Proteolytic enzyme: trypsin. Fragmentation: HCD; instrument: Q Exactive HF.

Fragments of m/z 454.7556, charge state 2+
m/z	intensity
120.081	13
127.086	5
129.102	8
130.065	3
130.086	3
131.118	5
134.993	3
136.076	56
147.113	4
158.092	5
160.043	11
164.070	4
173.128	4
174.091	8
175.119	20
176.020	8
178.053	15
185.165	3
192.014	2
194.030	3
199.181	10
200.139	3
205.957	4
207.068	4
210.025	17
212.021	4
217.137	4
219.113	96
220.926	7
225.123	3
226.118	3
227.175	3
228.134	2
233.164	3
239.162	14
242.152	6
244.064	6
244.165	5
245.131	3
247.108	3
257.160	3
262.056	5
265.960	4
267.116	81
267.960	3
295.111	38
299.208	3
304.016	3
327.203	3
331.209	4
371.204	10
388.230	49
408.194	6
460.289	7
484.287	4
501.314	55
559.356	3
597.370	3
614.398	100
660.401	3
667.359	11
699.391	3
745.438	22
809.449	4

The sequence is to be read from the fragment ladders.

With a charge of 2+, the precursor at m/z 454.7556 amounts to 907.497 Da as a neutral molecule.

y series, reading in from the C-terminus, initial value water plus a proton (19.018):
y1 175.119: +156.101 = R
y? 331.209: +156.090 = a gap consistent with R, or G + V
y? 388.230: +57.021 = G
y? 501.314: +113.084 = L/I
y? 614.398: +113.084 = L/I
y? 745.438: +131.040 = M
Between the last y ion and the whole peptide (MH+): 163.07 = Y

b series, read from the N-terminus, beginning at a proton (1.007):
b2 295.111: +294.104 = a gap consistent with F + M(+15.99), or M + Y
b3 408.194: +113.083 = L/I

Reading, N- to C-terminus: YMLLG{156.090}R (unresolved stretches are given as masses). Each L may be isoleucine.

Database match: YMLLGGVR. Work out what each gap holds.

GV weighs 156.090, for the gap of 156.090.
Peptide mass: 907.495 Da (calculated).

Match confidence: 0.99
Peak identities:
- 614.398: y6
- 267.116: a2
- 136.076: imm(Y)
- 501.314: y5
- 388.230: y4
- 295.111: b2
- 745.438: y7
- 175.119: y1
- 371.204: y4-NH3
- 199.181: internal LL-CO
- 408.194: b3
- 158.092: y1-NH3
- 331.209: y3
- 484.287: y5-NH3
- 217.137: internal ML-CO
- 257.160: y2-NH3
- 227.175: internal LL
- 245.131: internal ML
- 597.370: y6-NH3
- 327.203: internal LGGV
- 228.134: internal LGG